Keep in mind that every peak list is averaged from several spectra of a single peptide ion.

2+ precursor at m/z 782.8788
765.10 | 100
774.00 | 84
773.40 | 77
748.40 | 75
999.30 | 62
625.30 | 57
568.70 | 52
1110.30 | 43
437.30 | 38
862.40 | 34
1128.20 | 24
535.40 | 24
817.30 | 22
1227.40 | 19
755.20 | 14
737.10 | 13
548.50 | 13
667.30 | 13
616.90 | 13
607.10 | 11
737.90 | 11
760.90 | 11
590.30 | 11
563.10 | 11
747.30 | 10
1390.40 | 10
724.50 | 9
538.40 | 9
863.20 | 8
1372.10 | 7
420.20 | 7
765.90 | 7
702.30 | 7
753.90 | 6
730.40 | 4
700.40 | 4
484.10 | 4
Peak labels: 437.30 y3+; 748.40 y6+; 862.40 y7+; 999.30 y8+; 568.70 y9++; 625.30 y10++; 817.30 b7+; 1227.40 b11+; 1390.40 b12+; 420.20 y3-NH3+; 730.40 y6-H2O+; 1110.30 b10-H2O+; 538.40 a5+; 774.00 precursor-H2O++
Putative IDs:
* EADIHHNPVDVYR (prob. 0.99)
PTMs: none; Elemental formula: C68H101N21O22; Matched intensity: 56%; Taxon: Schizosaccharomyces pombe; Stretches of unproven order: E1-D3, P8-D10

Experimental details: In terms of species, the sample is from Schizosaccharomyces pombe. MS/MS fragmentation: CID. Fragment masses are of low resolution, good to about 0.5 m/z.